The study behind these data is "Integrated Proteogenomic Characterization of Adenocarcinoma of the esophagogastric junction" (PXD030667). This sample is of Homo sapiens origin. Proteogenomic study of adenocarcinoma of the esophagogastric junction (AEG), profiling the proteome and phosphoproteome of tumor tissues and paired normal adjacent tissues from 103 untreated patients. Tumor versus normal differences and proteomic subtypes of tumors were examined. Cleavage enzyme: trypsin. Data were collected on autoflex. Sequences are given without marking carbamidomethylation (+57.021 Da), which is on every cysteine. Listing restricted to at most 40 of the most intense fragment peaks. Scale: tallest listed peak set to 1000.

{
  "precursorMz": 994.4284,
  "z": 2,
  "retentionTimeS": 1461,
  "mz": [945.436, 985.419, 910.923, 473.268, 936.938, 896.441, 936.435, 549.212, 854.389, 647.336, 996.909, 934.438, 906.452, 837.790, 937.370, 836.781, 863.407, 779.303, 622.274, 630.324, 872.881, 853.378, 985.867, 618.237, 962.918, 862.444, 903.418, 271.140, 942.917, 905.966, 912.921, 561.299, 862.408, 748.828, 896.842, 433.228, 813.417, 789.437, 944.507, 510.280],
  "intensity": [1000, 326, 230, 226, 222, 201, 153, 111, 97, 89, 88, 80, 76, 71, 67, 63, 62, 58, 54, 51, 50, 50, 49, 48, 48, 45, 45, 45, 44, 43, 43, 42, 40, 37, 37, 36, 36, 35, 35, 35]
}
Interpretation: S[+79.9663]PQRS[+79.9663]PLQSAESSPTAGK, 90%
Mods: phosphorylation on S1 and phosphorylation on S5
Chemical formula: C75H128N24O35P2
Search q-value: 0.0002
Protein match: Testis-expressed protein 2 (TEX2, Q8IWB9)
Location: 790-807
Organism: Homo sapiens
Fragment annotation:
m/z 945.436: prec-H3PO4^2
m/z 985.419: prec-H2O^2
m/z 910.923: y17^2
m/z 473.268: y5
m/z 549.212: b4
m/z 647.336: y7
m/z 934.438: y10
m/z 622.274: b11-H3PO4^2
m/z 618.237: b5-H3PO4
m/z 862.408: y16^2
m/z 813.417: y16-H3PO4^2